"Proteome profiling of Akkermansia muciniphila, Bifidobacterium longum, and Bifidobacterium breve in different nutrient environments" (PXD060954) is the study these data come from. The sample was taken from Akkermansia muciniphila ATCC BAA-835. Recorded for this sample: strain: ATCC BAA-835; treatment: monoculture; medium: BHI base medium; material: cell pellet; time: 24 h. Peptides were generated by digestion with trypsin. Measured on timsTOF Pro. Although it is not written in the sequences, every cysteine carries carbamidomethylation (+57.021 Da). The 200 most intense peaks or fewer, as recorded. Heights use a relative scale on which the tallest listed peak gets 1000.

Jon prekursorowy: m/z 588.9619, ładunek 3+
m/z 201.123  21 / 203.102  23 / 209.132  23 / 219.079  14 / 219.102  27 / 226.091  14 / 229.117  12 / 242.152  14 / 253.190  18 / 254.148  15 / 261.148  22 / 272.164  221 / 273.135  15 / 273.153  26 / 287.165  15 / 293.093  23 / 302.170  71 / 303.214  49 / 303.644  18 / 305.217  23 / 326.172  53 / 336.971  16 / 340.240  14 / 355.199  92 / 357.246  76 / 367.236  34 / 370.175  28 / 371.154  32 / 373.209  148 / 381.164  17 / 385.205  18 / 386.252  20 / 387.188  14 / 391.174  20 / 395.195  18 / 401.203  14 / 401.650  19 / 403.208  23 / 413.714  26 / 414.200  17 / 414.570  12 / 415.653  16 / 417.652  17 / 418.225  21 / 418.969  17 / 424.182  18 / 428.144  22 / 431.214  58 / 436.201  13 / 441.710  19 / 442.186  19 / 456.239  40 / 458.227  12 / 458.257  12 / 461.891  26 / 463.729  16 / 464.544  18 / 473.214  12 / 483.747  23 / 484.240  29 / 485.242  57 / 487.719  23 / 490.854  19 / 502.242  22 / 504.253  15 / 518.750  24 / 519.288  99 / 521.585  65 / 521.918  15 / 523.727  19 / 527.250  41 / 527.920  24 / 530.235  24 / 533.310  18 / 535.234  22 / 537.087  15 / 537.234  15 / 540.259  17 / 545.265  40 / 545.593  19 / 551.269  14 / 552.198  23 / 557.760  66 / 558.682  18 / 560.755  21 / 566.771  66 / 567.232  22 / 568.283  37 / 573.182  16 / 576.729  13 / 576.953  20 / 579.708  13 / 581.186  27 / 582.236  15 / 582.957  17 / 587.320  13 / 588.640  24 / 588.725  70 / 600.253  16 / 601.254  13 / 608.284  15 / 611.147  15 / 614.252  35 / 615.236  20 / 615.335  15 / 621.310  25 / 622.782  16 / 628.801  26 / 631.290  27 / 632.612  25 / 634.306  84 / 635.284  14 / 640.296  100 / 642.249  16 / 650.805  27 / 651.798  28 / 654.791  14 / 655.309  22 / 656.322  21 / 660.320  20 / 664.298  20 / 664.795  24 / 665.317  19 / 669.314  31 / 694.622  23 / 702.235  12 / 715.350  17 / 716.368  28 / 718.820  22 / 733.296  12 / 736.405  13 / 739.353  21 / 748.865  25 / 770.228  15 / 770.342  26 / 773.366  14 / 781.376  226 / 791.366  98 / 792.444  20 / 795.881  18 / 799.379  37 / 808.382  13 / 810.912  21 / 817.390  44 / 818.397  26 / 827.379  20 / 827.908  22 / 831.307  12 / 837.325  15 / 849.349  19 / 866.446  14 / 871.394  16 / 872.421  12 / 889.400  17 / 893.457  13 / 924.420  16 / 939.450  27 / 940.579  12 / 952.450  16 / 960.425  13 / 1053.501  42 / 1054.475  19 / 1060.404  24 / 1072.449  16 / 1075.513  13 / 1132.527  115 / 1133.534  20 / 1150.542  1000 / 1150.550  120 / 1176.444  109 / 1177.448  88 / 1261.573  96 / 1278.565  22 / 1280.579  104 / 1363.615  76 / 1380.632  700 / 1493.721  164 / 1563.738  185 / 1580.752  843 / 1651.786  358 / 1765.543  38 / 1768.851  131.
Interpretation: IASITEPNGTFDTDKR - 0.99
Modified residues: none; Formula: C75H121N21O28; Calculated mass: 1763.8690 Da; Error: -2.9 ppm; Explained intensity: 47%; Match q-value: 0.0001; Source protein: Alpha-2-macroglobulin domain protein (Amuc_1565, B2ULJ9); Residues: 432-447; Species: Akkermansia muciniphila; Stretches of unproven order: G9-T10, T13-D14
Matched peaks:
201.123: internal-SI
254.148: b3-H2O+
272.164: b3+
302.170: internal-SIT
303.214: y2+
367.236: b4-H2O+
373.209: internal-ASIT
431.214: internal-SITE
519.288: y4+
527.250: y9++
551.269: y15+++
566.771: y10-H2O++
582.957: parent-H2O+++
615.335: b6+
631.290: y11-H2O++
634.306: y5+
640.296: y11++
781.376: y6+
795.881: b15++
817.390: y15-H2O++
939.450: y8+
1053.501: y9+
1132.527: y10-H2O+
1133.534: y10-H2O+ isotope
1150.550: y10+
1261.573: y11-H2O+
1363.615: y12-NH3+
1380.632: y12+
1493.721: y13+
1563.738: y14-NH3+
1580.752: y14+
1651.786: y15+